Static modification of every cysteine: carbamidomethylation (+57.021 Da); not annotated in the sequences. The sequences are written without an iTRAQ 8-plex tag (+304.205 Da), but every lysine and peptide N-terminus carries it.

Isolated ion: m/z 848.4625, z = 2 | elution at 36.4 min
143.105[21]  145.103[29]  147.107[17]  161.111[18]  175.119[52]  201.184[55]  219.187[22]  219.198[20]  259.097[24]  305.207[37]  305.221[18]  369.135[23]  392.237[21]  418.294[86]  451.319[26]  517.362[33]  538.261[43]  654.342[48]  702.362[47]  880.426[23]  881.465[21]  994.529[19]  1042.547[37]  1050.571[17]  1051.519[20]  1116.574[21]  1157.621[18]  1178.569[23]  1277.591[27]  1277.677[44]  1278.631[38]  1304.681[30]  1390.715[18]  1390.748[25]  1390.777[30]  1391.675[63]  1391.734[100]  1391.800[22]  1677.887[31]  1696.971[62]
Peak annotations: 175.119 (y(1)) | 392.237 (b(1)) | 654.342 (b(3)) | 702.362 (y(6)) | 881.465 (b(5)) | 1157.621 (y(10)) | 1304.681 (y(11))
Peptide candidates:
1. SFDLNLPAEMVR (99%)
Precursor error: +8.0 ppm
Intensity explained: 18%
Cleavages seen: 6 of 11
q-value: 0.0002

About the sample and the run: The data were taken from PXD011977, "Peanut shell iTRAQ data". The sample derives from Arachis hypogaea. Sample conditions: run type: fraction series; material: shell; extract: high-pH reversed-phase peptide fraction; itraq channels: mixed treatment conditions. Proteolysis: trypsin. Measured on TripleTOF 5600.